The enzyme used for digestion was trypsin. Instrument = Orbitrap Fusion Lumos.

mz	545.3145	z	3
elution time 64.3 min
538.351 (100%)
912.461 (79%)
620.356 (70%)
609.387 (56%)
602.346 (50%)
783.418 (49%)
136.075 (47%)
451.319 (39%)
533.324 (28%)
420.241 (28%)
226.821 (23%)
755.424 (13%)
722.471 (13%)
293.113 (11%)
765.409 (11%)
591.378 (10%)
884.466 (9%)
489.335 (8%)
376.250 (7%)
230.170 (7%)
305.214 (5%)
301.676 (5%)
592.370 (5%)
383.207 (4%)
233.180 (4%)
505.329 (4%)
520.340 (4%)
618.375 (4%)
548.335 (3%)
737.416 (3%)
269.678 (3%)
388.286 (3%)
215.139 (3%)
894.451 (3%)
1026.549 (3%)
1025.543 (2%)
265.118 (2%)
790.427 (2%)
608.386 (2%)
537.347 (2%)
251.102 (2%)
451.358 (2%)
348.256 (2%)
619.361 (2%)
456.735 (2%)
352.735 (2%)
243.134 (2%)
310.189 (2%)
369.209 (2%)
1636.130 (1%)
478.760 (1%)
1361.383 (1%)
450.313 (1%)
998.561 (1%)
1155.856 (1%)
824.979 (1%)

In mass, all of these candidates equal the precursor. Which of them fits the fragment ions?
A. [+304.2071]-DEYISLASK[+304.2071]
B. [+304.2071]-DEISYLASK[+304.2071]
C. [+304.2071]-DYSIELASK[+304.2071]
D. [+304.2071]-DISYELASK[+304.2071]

Option: D; peptide: [+304.2071]-DISYELASK[+304.2071].

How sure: confident
Fragment ions: 136.075 (immonium Y) | 215.139 (internal EL-CO) | 243.134 (internal EL) | 251.102 (internal SY) | 265.118 (internal YE-CO) | 269.678 (y2++) | 293.113 (internal YE) | 305.214 (intact tag) | 352.735 (y4-H2O++) | 420.241 (b1) | 451.319 (y1) | 505.329 (a2) | 520.340 (y2-H2O) | 533.324 (b2) | 538.351 (y2) | 591.378 (y3-H2O) | 602.346 (b3-H2O) | 609.387 (y3) | 620.356 (b3) | 722.471 (y4) | 755.424 (a4) | 765.409 (b4-H2O) | 783.418 (b4) | 884.466 (a5) | 894.451 (b5-H2O) | 912.461 (b5) | 1025.543 (b6) | 1026.549 (b6 isotope)